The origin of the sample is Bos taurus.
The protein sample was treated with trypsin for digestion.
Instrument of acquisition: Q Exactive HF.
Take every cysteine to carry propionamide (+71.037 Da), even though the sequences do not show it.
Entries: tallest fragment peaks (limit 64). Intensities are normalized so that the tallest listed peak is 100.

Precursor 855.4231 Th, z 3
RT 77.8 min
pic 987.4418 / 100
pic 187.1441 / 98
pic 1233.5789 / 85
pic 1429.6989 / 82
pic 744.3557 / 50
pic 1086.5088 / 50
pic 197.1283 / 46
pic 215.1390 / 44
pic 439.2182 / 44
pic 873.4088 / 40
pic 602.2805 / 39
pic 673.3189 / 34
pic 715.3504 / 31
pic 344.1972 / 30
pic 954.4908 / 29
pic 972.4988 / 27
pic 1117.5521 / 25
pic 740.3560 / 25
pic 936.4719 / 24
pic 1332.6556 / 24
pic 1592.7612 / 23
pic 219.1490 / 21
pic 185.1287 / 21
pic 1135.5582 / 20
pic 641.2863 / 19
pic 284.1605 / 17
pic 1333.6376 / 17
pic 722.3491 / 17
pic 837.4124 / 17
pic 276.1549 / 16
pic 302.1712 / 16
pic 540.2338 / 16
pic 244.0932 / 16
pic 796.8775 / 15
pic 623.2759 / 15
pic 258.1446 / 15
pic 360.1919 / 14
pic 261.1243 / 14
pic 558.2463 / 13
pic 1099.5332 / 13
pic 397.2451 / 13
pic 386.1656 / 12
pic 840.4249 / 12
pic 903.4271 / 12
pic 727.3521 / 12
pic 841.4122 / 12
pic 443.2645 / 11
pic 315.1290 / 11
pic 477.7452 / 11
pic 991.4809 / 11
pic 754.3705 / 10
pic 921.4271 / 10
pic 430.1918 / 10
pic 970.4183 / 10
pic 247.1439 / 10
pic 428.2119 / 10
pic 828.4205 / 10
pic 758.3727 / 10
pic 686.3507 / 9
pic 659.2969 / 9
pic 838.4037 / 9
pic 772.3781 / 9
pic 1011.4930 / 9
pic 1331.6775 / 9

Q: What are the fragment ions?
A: 276.1549 = y2 +EK; 439.2182 = y3 +Y; 602.2805 = y4 +Y; 673.3189 = y5 +A; 744.3557 = y6 +A; 987.4418 = y8 +NE; 1086.5088 = y9 +V; 1233.5789 = y10 +F; 1332.6556 = y11 +V; 1429.6989 = y12 +P; 715.3504 = y12²⁺; 1592.7612 = y13 +Y; 796.8775 = y13²⁺; 215.1390 = b2 +TI; 302.1712 = b3 +S; 772.3781 = b8; 972.4988 = b10 +TV; 1135.5582 = b11 +Y; 1331.6775 = b13 +PV; 258.1446 = y2-H2O; 970.4183 = y8-NH3; 837.4124 = y14-H2O²⁺; 197.1283 = b2-H2O; 284.1605 = b3-H2O; 397.2451 = b4-H2O; 754.3705 = b8-H2O; 954.4908 = b10-H2O; 1117.5521 = b11-H2O; 187.1441 = a2; 219.1490 = internal-VF-CO; 244.0932 = internal-DQ; 247.1439 = internal-VF; 261.1243 = internal-YP; 315.1290 = internal-NEA; 344.1972 = internal-PVF; 360.1919 = internal-VYP; 386.1656 = internal-NEAA; 443.2645 = internal-PVFV; 686.3507 = internal-PVFVNE

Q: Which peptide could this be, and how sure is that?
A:
  TISLGGDQTVYPVFVNEAAYYEK (confidence 0.99)

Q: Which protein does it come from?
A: Aspartoacylase (ASPA, F1MUZ8), residues 269 to 291.